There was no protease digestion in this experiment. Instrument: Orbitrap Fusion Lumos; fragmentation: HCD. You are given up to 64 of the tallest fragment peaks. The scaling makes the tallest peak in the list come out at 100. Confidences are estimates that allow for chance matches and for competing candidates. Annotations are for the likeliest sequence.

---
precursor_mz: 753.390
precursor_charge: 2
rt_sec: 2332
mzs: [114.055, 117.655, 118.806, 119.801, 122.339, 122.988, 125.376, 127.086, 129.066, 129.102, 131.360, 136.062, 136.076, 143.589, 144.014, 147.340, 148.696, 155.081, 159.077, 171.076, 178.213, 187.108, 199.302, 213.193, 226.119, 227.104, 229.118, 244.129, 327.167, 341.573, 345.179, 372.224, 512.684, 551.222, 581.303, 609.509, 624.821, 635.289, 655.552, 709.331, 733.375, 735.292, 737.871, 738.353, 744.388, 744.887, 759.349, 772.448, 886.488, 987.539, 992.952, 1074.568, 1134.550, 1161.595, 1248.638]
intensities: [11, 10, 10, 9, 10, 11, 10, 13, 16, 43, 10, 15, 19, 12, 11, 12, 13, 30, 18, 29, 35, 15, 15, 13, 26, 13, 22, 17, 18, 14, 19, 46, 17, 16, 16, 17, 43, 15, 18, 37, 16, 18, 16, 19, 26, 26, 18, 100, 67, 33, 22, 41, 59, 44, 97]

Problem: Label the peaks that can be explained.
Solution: y3 (372.224); y6 (772.448); y7 (886.488); y8 (987.539); y9 (1074.568); y10 (1161.595); y10 2+ (581.303); y11 (1248.638); y11 2+ (624.821); b2 (159.077); b4 (345.179); b11 (1134.550); y1-H2O (129.102); b4-H2O (327.167); parent-H2O 2+ (744.388); internal VS (187.108); internal PQ (226.119); internal GVS (244.129); parent-H2O 2+ iso1 (744.887)

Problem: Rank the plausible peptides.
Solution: TGVSSSTNPFRPQK
P(correct): 99%

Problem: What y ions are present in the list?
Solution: y3, y6, y7, y8, y9, y10 and y11.

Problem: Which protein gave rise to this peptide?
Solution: Guanine nucleotide-binding protein G(I)/G(S)/G(O) subunit gamma-5B (GNG5B, A0A804HLA8), residues 50 to 63 (shared; other genes: 1).

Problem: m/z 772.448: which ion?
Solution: m/z 772.448: y6, the last 6 residues (PFRPQK), charge 1+.